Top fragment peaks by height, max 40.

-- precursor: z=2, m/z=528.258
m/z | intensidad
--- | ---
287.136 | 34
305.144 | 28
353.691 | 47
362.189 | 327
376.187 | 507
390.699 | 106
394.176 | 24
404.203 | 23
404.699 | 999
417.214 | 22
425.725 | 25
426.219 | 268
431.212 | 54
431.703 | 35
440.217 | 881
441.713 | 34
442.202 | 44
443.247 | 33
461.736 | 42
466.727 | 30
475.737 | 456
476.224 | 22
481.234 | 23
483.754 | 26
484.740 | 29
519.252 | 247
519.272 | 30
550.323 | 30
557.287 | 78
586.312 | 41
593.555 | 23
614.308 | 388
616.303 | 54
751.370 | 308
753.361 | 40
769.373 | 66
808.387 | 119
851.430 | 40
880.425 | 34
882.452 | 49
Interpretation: [Acetyl]-MIRNGHGAAS
Confidence: 0.99
Modified residues: acetylation on the N-terminus; Intensity explained: 82%; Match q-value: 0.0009; Precursor neutral mass: 1054.501 Da; Residues whose order the peaks leave open: none
What each peak is: 287.136 (y(4)-H2O) | 305.144 (y(4)) | 376.187 (b(6)^2+) | 404.699 (b(7)^2+) | 426.219 (b(3)-NH3) | 431.212 (b(8)-H2O^2+) | 431.703 (b(8)-NH3^2+) | 440.217 (b(8)^2+) | 442.202 (y(5)) | 443.247 (b(3)) | 466.727 (b(9)-H2O^2+) | 475.737 (b(9)^2+) | 519.252 (prec-H2O^2+) | 557.287 (b(4)) | 586.312 (a(5)) | 614.308 (b(5)) | 751.370 (b(6)) | 769.373 (y(8)) | 808.387 (b(7)) | 882.452 (y(9))

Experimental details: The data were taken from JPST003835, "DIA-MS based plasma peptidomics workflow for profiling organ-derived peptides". Organism: Mus musculus. The sample: material: kidney; extract: endogenous peptide extract. The analysis was done without digesting the sample with a protease. MS/MS acquired on timsTOF HT.